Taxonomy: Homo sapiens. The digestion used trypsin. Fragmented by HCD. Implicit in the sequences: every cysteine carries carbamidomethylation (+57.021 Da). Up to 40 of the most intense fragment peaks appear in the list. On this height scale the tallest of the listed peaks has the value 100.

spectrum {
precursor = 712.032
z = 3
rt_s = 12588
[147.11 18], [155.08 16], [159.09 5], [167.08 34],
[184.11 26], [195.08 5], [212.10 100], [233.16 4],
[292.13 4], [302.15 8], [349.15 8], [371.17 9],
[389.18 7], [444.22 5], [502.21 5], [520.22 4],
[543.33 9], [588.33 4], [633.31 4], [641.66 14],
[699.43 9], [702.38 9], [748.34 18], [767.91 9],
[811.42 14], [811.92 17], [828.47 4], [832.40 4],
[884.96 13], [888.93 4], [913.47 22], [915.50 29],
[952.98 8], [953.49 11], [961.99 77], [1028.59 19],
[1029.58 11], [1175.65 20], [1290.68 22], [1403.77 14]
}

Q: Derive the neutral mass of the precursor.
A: With 1.00728 as the proton mass, (m/z − 1.00728) × 3 = 2133.074 Da.

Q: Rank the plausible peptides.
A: PNPGFSMLDFLSERPWIK
Chance of being right: 0.99

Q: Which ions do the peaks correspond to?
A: y1+ +K 147.11; y4+ +PWI 543.33; y5+ +R 699.43; y6+ +E 828.47; y7+ +S 915.50; y8+ +L 1028.59; y9+ +F 1175.65; y9++ 588.33; y10+ +D 1290.68; y11+ +L 1403.77; y11++ 702.38; y12++ +M 767.91; y13++ +S 811.42; y14++ +F 884.96; y15++ +G 913.47; y16++ +P 961.99; y16+++ 641.66; b2+ +PN 212.10; y16-H2O++ 952.98; y16-NH3++ 953.49; b2-NH3+ 195.08; b3-NH3+ 292.13; b4-NH3+ 349.15; a2+ 184.11; int(PG) 155.08; int(PGF) 302.15; int(PGFS) 389.18; int(PGFSM) 520.22; int(PGFSML) 633.31; W immonium 159.09; y13++ M+1 811.92